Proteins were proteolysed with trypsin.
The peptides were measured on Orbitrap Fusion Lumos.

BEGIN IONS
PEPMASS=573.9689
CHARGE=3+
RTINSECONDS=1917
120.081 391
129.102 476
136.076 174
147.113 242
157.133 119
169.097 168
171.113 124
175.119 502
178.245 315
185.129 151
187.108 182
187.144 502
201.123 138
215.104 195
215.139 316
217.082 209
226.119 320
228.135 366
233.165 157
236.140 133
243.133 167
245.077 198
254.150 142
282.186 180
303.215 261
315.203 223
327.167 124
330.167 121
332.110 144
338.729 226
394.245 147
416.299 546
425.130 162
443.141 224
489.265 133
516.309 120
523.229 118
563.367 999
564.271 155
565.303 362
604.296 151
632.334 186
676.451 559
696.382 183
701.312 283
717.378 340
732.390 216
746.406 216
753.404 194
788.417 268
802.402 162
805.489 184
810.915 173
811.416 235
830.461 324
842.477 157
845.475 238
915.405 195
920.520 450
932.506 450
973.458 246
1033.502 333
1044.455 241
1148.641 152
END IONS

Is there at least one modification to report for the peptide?
Yes. Present: deamidation on N8.

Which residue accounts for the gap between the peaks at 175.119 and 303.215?
gap=128.096; residue=lysine (K); residue mass=128.095

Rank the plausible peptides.
VDNKDEVN[Deamidated]ELFIKR
Confidence: secure
Other possibilities: -

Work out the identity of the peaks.
120.081 is Imm-F, 175.119 is y1, 187.108 is a2, 215.104 is b2, 215.139 is internal EL-CO, 217.082 is internal DE-CO, 243.133 is internal EL, 245.077 is internal DE, 282.186 is y4^2, 303.215 is y2, 338.729 is y5^2, 394.245 is y6-H2O^2, 416.299 is y3, 563.367 is y4, 632.334 is y10^2, 676.451 is y5, 696.382 is y11^2, 701.312 is b6, 753.404 is y12^2, 802.402 is y13-NH3^2, 805.489 is y6, 810.915 is y13^2, 811.416 is y13^2 13C, 915.405 is b8, 920.520 is y7, 1044.455 is b9, 1148.641 is y9

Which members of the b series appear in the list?
b2, b6, b8 and b9.